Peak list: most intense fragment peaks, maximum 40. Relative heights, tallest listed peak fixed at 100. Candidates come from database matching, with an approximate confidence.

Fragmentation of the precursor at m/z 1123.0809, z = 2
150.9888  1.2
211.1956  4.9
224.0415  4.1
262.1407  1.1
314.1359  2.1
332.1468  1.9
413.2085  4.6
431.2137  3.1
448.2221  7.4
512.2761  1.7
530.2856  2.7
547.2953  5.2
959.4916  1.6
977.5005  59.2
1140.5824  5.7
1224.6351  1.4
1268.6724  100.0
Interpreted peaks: 977.5005 [y10], 1268.6724 [b12], 959.4916 [y10-H2O]
Match: LLNTDLLGDAIESALSEQGGTK
Probability: 60%
Neutral mass: 2244.147 Da

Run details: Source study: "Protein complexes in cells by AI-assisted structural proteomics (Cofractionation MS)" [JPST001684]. The sample under study is from Bacillus subtilis subsp. subtilis str. 168. Conditions of this sample: strain: 168. Protease for the digest: trypsin. Acquired on Q Exactive.